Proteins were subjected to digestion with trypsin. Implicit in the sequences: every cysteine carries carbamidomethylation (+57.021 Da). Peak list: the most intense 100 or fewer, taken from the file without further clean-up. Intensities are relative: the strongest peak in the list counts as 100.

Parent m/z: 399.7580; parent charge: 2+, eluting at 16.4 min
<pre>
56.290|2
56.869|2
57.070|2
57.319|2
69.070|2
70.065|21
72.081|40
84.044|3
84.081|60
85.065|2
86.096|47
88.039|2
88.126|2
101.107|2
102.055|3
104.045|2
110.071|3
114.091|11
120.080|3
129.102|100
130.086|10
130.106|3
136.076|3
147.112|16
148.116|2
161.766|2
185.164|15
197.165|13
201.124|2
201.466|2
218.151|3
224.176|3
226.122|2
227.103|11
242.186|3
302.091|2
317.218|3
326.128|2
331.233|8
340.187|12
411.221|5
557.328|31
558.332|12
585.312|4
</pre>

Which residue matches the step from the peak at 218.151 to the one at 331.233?
Spacing 113.082 -> leucine or isoleucine (L/I), residue mass 113.084.

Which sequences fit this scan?
KIPELAK, high

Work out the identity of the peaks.
70.065  imm. P
84.044  imm. E-18
84.081  imm. K-17
86.096  imm. L/I
101.107  a1
102.055  imm. E
129.102  y1-18
130.086  y1-17
130.106  y1-18 iso1
147.112  y1
148.116  y1 iso1
201.124  y2-17
218.151  y2
224.176  b2-18
242.186  b2
331.233  y3
340.187  int. IPE
411.221  int. PELA
557.328  y5
558.332  y5 iso1

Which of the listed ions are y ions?
y1, y2, y3 and y5.

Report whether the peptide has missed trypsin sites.
Missed after K1; count 1.